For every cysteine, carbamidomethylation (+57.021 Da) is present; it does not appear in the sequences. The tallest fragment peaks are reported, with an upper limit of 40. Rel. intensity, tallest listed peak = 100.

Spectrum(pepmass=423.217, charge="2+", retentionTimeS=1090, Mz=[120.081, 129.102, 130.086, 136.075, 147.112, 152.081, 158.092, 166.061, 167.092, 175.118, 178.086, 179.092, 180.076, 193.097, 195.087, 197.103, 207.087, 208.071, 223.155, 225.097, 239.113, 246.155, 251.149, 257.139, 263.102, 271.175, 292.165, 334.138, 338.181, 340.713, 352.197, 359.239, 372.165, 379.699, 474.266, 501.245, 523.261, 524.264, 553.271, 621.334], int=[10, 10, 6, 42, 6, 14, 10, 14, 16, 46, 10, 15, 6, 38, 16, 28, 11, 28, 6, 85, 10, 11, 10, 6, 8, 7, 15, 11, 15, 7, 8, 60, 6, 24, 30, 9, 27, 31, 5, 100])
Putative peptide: SHFDALR
Confidence: firm
PTMs: none | Chemical formula: C37H56N12O11 | Theoretical neutral mass: 844.4192 Da | Share of listed intensity explained: 53% | Protein match: Nucleoporin NSP1 (NSP1, P14907) | Location: 799-805 | Taxon: Saccharomyces cerevisiae | Observed mass: 844.419 Da
Assigned peaks: 621.334 is y5, 225.097 is b2, 359.239 is y3, 175.118 is y1, 474.266 is y4, 197.103 is a2, 379.699 is y6(2+), 207.087 is b2-H2O, 334.138 is internal FDA, 158.092 is y1-NH3, 120.081 is imm. F, 263.102 is internal FD, 271.175 is y2-NH3, 372.165 is b3

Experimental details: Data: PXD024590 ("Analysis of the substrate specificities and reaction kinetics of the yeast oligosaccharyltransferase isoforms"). The biological source of the sample is Saccharomyces cerevisiae. The sample: strain: BY4742 derivative; material: purified oligosaccharyltransferase complex; genotype: OST3 complex only (ost6 deletion, OST3 overexpression, OST4-1D4 tag); extract: tryptic peptides, EndoH deglycosylated. Cleavage enzyme: trypsin. Acquisition details: instrument Q Exactive, fragmentation HCD.